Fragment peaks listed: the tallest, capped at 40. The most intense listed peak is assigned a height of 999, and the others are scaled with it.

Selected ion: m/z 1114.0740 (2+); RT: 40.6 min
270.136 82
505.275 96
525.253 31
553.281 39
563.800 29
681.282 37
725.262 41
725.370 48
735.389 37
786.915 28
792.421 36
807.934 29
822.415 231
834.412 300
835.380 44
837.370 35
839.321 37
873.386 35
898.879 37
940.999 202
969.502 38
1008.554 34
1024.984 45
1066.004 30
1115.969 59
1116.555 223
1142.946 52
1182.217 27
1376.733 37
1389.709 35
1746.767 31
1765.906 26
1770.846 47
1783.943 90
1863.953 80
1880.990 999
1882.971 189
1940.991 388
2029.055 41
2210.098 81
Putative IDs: {"QAFPPPNVPGPRFPPPNFPGP": "90%"}
Calculated mass: 2226.1374 Da
Protein: Prophenin and tritrpticin precursor (P51524)
Position in protein: 130-150
Taxon: Sus scrofa
Neutral mass: 2226.133 Da
Termini: one end was not made by the enzyme
Order not fixed by the main ion series: Q1-F3, P5-V8, P9-R12, P15-P21
Labelled peaks: {"y7": 725.370, "y8": 822.415, "y9": 969.502, "y13": 1376.733, "y17": 1783.943, "y18": 1880.990, "y18(2+)": 940.999, "y15-17(2+)": 786.915, "y18-17": 1863.953, "b8-17": 834.412, "b18-17": 1940.991, "int(PPPNF)": 553.281}

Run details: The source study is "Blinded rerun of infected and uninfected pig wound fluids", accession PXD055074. Sample organism: Sus scrofa domesticus. The sample: material: wound fluid from dressing; time: 24 hours post infection (day 1); extract: endogenous peptides (30 kDa filtrate). For digestion, trypsin was used. These spectra were measured on timsTOF HT.